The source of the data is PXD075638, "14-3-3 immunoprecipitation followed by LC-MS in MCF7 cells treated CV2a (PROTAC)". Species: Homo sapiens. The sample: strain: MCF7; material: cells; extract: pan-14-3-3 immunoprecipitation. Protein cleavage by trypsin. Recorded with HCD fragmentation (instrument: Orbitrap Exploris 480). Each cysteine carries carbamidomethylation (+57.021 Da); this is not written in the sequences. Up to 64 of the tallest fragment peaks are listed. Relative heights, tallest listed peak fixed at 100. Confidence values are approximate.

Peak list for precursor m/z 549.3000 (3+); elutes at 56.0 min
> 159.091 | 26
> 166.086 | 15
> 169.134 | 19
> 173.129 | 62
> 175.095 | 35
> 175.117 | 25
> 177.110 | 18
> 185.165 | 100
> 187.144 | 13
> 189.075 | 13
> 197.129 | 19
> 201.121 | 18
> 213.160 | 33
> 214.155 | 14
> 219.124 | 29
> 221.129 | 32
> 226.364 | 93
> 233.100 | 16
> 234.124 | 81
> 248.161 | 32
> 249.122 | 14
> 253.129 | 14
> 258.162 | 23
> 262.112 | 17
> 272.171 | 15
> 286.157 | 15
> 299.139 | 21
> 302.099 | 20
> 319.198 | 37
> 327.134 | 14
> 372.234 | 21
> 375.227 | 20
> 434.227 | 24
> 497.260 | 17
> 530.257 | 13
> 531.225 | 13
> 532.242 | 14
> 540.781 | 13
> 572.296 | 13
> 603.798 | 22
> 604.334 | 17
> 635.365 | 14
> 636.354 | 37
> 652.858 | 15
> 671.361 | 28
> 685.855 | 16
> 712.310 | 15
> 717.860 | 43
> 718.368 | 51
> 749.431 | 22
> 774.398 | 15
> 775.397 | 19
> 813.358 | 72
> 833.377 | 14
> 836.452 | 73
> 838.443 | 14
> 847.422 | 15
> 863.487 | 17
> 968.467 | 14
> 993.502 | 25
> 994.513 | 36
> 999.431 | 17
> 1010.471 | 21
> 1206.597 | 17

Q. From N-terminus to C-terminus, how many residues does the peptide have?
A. It has 13 residues.

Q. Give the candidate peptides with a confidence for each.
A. IVYYLMNIHVQPR
ID confidence: 99%
Competing matches: nothing close

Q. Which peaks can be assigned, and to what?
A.
175.117 → y1
185.165 → a2
213.160 → b2
272.171 → y2
375.227 → y6^2+
636.354 → y5
749.431 → y6
863.487 → y7
993.502 → b8-NH3
994.513 → y8

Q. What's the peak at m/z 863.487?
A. The ion at m/z 863.487 is y7, corresponding to the last 7 residues (NIHVQPR), charge 1+.